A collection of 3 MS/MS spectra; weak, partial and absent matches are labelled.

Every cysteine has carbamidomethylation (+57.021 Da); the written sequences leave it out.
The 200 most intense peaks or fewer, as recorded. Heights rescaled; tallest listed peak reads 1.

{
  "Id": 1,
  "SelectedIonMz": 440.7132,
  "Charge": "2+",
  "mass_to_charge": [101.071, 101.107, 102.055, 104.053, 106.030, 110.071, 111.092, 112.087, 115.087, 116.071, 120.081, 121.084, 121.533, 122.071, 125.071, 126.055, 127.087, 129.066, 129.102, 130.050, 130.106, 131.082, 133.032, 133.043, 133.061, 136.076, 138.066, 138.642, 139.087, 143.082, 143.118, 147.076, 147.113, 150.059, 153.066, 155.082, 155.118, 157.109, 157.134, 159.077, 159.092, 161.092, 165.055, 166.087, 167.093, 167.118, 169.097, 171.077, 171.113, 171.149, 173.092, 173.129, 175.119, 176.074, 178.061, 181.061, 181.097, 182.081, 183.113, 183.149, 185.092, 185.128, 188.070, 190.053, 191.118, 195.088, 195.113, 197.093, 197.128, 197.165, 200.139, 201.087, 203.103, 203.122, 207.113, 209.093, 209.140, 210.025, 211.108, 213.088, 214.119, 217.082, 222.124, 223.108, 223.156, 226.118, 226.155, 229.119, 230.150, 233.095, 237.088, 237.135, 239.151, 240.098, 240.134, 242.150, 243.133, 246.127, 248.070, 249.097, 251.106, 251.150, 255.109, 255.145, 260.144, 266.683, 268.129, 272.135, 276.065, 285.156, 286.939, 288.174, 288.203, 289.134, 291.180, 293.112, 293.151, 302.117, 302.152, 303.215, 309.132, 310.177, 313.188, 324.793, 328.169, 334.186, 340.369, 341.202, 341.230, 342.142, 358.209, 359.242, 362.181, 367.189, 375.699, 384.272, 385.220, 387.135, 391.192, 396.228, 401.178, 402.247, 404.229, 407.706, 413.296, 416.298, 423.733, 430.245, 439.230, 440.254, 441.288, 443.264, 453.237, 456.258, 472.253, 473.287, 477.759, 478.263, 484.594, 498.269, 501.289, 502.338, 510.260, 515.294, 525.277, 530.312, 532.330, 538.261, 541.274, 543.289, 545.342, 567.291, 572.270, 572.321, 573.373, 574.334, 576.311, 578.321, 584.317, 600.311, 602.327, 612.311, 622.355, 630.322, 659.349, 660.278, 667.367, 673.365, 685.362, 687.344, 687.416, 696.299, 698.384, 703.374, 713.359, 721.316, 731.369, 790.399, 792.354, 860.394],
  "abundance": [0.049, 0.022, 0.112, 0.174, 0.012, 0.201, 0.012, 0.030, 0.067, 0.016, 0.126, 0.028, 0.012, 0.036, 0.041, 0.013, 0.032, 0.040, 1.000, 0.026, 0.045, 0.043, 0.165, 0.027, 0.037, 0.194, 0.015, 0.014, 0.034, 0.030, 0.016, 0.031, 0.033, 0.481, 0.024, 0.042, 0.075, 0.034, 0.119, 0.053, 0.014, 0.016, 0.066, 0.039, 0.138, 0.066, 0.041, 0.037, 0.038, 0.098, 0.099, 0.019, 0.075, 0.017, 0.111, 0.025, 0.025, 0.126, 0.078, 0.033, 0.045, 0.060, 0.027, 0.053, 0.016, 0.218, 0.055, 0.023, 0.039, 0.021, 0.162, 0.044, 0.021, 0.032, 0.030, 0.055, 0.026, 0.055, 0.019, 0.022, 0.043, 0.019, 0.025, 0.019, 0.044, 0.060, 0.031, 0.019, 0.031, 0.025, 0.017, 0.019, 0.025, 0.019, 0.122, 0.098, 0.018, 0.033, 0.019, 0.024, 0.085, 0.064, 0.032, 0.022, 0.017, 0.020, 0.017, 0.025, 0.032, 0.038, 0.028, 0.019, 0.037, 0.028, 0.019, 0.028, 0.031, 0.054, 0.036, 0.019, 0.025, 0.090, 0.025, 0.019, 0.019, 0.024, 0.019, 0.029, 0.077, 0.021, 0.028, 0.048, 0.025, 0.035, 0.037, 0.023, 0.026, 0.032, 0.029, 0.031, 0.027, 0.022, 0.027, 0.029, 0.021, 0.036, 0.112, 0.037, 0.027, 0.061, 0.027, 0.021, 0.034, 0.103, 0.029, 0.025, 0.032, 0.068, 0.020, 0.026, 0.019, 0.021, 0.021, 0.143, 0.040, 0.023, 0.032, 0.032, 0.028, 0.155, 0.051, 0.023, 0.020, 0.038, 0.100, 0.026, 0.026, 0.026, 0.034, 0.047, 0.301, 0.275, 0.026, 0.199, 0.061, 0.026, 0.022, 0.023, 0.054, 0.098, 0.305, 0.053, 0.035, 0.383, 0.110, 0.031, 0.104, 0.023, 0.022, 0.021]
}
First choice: none found

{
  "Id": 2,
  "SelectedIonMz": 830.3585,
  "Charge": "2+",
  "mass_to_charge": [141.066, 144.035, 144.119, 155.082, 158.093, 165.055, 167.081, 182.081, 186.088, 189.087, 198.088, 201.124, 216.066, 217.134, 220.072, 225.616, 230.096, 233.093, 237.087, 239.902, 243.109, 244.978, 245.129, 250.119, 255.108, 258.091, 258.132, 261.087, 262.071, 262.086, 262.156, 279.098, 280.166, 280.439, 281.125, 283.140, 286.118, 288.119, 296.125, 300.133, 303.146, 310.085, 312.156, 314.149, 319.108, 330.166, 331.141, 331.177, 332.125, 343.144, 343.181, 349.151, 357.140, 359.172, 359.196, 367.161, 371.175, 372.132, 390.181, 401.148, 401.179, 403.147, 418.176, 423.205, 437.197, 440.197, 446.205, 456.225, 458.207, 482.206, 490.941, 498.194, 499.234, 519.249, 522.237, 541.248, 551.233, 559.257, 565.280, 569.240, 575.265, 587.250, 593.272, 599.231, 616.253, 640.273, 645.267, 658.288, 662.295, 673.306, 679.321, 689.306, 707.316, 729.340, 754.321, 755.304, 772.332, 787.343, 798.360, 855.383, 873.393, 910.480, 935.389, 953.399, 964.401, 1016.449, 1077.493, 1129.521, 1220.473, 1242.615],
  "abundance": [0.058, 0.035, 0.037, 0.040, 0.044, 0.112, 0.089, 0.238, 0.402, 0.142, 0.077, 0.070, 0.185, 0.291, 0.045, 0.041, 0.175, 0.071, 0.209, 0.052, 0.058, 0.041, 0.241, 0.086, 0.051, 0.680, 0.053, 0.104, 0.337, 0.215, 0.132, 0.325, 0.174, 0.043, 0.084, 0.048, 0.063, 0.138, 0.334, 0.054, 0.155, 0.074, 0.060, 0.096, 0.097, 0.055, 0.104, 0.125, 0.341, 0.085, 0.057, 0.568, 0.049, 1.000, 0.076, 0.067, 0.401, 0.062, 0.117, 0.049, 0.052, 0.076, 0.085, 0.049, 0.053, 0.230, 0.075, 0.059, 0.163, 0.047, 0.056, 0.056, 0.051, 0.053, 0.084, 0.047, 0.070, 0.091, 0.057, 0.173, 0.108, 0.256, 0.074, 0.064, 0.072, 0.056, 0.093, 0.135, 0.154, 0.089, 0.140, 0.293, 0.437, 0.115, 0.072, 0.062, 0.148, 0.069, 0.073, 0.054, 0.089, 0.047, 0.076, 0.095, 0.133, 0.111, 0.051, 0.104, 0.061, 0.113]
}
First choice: QGYPFNPCLSEANY
Confidence: 99%
Lower-ranked matches: n/a
Peaks accounted for: 182.08: y_1, 296.13: y_2, 367.16: y_3, 953.40: y_8, 186.09: b_2, 349.15: b_3, 446.21: b_4, 593.27: b_5, 707.32: b_6, 964.40: b_8, 1077.49: b_9, 279.10: y_2-NH3, 935.39: y_8-H2O, 331.14: b_3-H2O, 332.13: b_3-NH3, 575.27: b_5-H2O, 689.31: b_6-H2O, 787.34: b_7-NH3, 158.09: a_2, 565.28: a_5, 679.32: a_6, 288.12: SEA internal, 312.16: LSE-H2O internal, 330.17: LSE internal, 359.17: PFN internal, 371.18: PCL internal, 372.13: NPC internal, 456.23: PFNP internal, 458.21: PCLS internal, 522.24: YPFN internal, 587.25: PCLSE internal, 616.25: PFNPC internal, 658.29: PCLSEA internal, 729.34: PFNPCL internal

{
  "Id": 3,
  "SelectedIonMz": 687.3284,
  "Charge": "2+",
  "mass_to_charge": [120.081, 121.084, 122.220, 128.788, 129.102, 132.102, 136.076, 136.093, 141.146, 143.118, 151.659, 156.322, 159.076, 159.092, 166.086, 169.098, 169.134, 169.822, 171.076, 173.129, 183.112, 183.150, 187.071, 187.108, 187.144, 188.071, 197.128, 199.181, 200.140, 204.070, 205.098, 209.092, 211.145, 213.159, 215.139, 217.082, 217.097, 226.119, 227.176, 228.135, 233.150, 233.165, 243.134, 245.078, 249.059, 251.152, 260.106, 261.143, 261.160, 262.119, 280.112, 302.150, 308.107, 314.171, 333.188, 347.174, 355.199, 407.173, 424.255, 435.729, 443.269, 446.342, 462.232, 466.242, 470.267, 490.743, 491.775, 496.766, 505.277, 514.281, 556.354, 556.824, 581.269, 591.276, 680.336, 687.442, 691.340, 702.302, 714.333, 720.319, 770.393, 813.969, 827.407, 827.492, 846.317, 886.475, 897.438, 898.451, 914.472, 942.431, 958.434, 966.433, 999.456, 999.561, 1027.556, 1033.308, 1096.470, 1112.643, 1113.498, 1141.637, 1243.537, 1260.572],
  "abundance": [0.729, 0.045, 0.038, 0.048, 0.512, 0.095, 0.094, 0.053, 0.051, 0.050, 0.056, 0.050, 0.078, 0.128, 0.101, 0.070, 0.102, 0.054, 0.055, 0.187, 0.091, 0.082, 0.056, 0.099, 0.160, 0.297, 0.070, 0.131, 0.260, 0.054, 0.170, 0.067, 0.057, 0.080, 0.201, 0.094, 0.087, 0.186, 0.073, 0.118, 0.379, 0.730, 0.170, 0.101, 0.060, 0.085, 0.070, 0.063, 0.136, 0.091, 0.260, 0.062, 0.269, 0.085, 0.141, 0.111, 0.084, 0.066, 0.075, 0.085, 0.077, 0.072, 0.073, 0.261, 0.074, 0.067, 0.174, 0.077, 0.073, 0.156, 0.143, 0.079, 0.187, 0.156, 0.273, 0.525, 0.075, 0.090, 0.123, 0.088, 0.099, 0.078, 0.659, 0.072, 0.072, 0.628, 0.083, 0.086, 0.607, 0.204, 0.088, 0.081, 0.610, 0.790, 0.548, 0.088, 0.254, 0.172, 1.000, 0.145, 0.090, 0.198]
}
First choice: LFNGDFVDRGSF
Confidence: 99%
Lower-ranked matches: n/a
Peaks accounted for: 166.09: y_1, 466.24: y_4, 581.27: y_5, 680.34: y_6, 827.41: y_7, 942.43: y_8, 999.46: y_9, 1113.50: y_10, 1260.57: y_11, 261.16: b_2, 1096.47: y_10-NH3, 1243.54: y_11-NH3, 233.17: a_2, 120.08: imm. F, 121.08: imm. F M+1

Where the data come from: Source organism: Caenorhabditis elegans. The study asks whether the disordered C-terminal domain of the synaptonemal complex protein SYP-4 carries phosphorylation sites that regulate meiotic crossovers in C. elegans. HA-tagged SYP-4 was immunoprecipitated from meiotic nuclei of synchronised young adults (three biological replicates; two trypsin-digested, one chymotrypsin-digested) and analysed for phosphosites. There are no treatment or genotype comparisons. Enzyme: chymotrypsin.